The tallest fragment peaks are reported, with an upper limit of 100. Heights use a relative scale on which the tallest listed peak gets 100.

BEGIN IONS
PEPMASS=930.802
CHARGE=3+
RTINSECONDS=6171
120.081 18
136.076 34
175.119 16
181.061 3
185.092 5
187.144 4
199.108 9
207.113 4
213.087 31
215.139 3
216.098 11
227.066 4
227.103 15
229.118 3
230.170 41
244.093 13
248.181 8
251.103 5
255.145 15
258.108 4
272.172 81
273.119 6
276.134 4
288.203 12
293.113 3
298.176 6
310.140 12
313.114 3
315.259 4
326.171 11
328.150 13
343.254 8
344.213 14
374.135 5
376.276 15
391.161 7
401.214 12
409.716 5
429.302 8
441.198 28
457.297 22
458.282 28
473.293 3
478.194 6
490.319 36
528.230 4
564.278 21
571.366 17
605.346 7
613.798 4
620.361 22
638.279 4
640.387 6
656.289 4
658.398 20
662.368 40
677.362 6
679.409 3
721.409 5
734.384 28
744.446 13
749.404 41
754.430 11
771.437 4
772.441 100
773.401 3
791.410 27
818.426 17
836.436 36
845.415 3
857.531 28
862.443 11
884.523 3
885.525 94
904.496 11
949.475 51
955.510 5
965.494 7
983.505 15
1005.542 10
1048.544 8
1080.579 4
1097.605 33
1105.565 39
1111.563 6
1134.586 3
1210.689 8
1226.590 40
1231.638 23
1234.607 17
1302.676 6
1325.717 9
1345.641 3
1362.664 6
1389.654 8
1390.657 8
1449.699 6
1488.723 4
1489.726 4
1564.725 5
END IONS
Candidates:
#1 [+229.1629]-NIYESFQDYVAPETLEGDNK[+229.1629] 0.99
Mods: a TMT 6/10/11-plex tag on the N-terminus and a TMT 6/10/11-plex tag on K20; Formula: C119[13C]8H190N26[15N]2O42; Monoisotopic mass: 2789.3802 Da; Protein match: Ubiquitin carboxyl-terminal hydrolase 7 (Usp7, Q9VYQ8); Position in protein: 386-405; Protein's organism: Drosophila melanogaster; Neutral mass: 2789.384 Da; Stretches of unproven order: none
Peak assignments: 749.40 [b4]; 230.17 [whole tag]; 1226.59 [b8]; 662.37 [y4]; 490.32 [y2]; 836.44 [b5]; 136.08 [Imm-Y]; 791.41 [y5]; 1231.64 [y9]; 620.36 [b3]; 457.30 [b2]; 120.08 [Imm-F]; 818.43 [b5-H2O]; 376.28 [y1]; 983.51 [b6]; 344.21 [b1]; 328.15 [internal PET]; 310.14 [internal PET-H2O]; 904.50 [y6]; 1005.54 [y7]; 1390.66 [b9 isotope]; 429.30 [a2]; 1389.65 [b9]; 605.35 [y3]; 965.49 [b6-H2O]; 391.16 [internal FQD]; 1111.56 [b7]; 1302.68 [y10]; 478.19 [internal SFQD]; 721.41 [a4]; 955.51 [a6]; 1489.73 [b10 isotope]; 1488.72 [b10]; 773.40 [y5-H2O]; 1134.59 [y8]; 473.29 [y2-NH3]

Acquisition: The origin of the sample is Drosophila melanogaster. Proteolytic enzyme: trypsin. Which instrument and fragmentation? Orbitrap Fusion and HCD.